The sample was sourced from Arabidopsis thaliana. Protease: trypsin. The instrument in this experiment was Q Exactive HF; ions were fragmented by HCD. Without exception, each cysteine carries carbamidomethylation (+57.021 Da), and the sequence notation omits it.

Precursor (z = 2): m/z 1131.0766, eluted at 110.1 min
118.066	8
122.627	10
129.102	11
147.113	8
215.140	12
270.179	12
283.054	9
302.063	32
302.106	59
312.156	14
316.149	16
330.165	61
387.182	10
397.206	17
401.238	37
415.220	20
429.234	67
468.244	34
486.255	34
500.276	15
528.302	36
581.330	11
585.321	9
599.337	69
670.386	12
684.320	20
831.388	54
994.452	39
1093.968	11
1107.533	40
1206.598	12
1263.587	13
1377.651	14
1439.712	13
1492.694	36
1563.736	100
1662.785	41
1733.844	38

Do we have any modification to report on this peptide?
No, nothing to report.

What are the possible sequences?
LTDVVAVADNGVLYFTDASYK
Confidence: 90%

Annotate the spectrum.
129.102 y1-H2O, 147.113 y1, 215.140 b2, 270.179 internal VVA, 312.156 b3-H2O, 316.149 internal TDV, 330.165 b3, 397.206 y3, 401.238 a4, 415.220 internal TDVV, 429.234 b4, 468.244 y4, 528.302 b5, 581.330 b6-H2O, 599.337 b6, 684.320 y6, 831.388 y7, 994.452 y8, 1107.533 y9, 1206.598 y10, 1377.651 y12, 1492.694 y13, 1563.736 y14, 1662.785 y15, 1733.844 y16

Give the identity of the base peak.
m/z 1563.736 = y14; the last 14 residues (ADNGVLYFTDASYK), charge 1+.

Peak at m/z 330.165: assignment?
The signal at m/z 330.165 corresponds to b3, namely the first 3 residues (LTD), charge 1+.

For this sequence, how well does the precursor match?
Expected m/z 1131.0704; deviation +5.4 ppm.

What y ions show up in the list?
y1, y3, y4, y6, y7, y8, y9, y10, y12, y13, y14, y15 and y16.